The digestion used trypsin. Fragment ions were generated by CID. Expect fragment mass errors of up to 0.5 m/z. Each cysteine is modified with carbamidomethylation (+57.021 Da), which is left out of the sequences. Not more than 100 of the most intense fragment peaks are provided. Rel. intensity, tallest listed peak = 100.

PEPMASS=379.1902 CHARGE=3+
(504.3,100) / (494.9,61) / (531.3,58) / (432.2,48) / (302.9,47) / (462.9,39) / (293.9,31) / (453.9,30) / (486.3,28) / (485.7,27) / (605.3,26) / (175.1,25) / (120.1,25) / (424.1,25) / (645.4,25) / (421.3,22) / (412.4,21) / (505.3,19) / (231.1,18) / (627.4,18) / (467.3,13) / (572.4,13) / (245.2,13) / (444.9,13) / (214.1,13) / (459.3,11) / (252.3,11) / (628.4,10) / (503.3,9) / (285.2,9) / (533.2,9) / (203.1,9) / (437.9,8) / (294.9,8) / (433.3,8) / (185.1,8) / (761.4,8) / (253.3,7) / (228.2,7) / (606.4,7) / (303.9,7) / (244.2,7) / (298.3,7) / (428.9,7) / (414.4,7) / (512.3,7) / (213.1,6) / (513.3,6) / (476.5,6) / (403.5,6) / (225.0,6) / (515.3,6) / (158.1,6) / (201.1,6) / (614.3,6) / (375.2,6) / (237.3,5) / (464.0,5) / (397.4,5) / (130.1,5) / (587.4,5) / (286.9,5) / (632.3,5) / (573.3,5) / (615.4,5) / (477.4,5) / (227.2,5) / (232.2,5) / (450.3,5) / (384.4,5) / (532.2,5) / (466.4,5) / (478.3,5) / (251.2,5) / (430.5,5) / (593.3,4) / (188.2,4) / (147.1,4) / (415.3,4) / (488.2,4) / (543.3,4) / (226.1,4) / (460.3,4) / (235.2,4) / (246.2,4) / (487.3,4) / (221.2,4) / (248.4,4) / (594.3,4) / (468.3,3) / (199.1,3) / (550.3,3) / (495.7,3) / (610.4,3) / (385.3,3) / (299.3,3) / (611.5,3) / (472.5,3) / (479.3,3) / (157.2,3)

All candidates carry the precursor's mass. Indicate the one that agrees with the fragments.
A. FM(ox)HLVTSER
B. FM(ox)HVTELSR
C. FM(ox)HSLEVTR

Choice B, FM(ox)HVTELSR. Looking at matched b and y ions, we get 7 for A, 15 for B and 12 for C.

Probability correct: 99%
Peak labels:
imm F 120.1
y1 175.1
y2-17 245.2
y5(2+) 302.9
y3 375.2
y7-18(2+) 412.4
y7(2+) 421.3
b3 432.2
b3+i 433.3
b7(2+) 437.9
y8(2+) 494.9
y4 504.3
y4+i 505.3
b4 531.3
b4+i 532.2
y5 605.3
y5+i 606.4
b5 632.3
b6 761.4